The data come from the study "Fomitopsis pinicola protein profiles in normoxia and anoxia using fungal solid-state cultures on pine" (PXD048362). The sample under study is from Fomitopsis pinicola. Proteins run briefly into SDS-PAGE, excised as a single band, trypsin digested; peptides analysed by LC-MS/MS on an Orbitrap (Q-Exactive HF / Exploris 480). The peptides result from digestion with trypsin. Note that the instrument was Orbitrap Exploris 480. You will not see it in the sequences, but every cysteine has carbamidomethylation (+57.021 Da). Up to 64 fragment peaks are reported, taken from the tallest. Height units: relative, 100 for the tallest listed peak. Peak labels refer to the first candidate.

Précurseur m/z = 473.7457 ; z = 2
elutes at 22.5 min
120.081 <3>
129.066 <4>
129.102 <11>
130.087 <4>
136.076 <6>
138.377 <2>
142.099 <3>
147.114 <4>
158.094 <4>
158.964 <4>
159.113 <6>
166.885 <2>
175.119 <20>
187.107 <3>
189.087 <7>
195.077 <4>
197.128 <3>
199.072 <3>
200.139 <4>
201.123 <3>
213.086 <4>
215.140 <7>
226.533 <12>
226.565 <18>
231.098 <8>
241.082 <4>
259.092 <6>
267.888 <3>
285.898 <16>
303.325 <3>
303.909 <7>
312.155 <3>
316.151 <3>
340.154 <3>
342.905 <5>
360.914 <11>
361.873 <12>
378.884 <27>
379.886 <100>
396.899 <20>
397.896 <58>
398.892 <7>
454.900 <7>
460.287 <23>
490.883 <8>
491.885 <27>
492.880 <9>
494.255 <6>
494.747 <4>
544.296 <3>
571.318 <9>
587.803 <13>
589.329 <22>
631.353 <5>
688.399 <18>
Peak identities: y1 +R = 175.119, y4 +SVV = 460.287, y5 +E = 589.329, y6 +V = 688.399, b2 +EE = 259.092, y1-NH3 = 158.094, y5-H2O = 571.318, b2-H2O = 241.082, b3-H2O = 340.154, a2 = 231.098
Proposed peptides:
1. EEVESVVR: almost certain, 98%
Mods: none
Elemental formula: C39H67N11O16
Error: +0.1 ppm
Matched intensity: 20%
Bond coverage: 4 of 7
Protein match: Cytochrome P450 (FOMPIDRAFT_132141, S8F2E8)
Precursor neutral mass: 945.477 Da